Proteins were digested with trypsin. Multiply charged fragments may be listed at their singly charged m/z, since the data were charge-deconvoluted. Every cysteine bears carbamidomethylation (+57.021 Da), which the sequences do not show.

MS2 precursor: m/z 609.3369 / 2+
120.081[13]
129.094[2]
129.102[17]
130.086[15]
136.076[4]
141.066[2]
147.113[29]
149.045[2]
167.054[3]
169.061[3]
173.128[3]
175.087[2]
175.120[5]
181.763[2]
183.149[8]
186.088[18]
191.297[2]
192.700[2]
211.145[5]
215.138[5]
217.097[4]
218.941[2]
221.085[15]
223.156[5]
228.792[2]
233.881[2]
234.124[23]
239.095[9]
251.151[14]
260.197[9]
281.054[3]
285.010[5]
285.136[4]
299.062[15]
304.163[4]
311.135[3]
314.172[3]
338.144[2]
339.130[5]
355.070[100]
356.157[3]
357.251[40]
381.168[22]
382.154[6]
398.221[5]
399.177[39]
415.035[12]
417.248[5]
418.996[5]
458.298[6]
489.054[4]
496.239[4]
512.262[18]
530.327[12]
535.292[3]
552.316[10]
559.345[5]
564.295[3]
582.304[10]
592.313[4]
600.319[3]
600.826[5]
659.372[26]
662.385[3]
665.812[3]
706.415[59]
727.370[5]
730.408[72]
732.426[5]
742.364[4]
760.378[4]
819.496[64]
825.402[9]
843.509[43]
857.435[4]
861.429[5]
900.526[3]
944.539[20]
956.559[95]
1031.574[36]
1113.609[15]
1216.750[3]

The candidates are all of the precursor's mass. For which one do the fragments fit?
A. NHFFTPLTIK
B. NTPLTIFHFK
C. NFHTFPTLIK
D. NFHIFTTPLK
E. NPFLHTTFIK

D

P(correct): 99%
Labelled peaks:
120.081: F immonium
129.102: y1-H2O
130.086: y1-NH3
147.113: y1
183.149: int. PL-CO
211.145: int. PL
223.156: int. HI-CO
234.124: a2
251.151: int. HI
260.197: y2
285.136: int. FH
357.251: y3
381.168: b3-H2O
382.154: b3-NH3
398.221: int. FHI
399.177: b3
458.298: y4
512.262: b4
552.316: y9 2+
559.345: y5
600.826: precursor-NH3 2+
706.415: y6
742.364: b6-H2O
760.378: b6
819.496: y7
861.429: b7
956.559: y8